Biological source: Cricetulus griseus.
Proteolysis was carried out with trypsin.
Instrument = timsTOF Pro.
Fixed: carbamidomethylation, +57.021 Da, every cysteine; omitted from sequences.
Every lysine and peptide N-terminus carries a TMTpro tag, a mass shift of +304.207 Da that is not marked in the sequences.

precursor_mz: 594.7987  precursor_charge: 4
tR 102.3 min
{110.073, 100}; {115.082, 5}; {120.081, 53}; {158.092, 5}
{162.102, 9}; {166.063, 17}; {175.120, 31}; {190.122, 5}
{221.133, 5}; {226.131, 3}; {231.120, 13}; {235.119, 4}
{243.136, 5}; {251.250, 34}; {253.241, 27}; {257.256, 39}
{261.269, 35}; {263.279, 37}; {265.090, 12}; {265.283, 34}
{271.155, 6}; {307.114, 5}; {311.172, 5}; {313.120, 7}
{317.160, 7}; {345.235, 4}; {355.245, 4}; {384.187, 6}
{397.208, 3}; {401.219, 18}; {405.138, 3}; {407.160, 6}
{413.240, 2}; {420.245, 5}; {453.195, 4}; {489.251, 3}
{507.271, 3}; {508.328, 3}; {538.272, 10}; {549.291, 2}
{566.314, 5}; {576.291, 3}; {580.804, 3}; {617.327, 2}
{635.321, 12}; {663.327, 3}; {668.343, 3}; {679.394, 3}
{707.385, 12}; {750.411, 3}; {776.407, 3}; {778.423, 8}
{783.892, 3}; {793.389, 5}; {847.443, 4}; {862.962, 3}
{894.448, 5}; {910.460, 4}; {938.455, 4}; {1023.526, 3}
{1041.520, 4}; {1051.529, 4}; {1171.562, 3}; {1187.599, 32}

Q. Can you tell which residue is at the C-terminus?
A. That is arginine (R).

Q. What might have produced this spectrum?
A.
1) DSSLACIHFFTGTPHPER | near certain

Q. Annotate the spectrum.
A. immonium H 110.07; immonium F 120.08; y1 175.12; y3 401.22; y5 635.32; b4 707.39; y4 538.27; b5 778.42; y3-NH3 384.19; y7 793.39; b1 420.25; y1-NH3 158.09; y8 894.45; a3 566.31; internal-PH 235.12; b7 1051.53; y9 1041.52; b6 938.46; a6 910.46; b3-H2O 576.29; a4 679.39; y7²⁺ 397.21; b9²⁺ 668.34; b2 507.27; y11²⁺ 663.33; y10-NH3 1171.56; y5-H2O 617.33

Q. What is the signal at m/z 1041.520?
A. That's y9 at m/z 1041.520, in other words the last 9 residues (FTGTPHPER), charge 1+.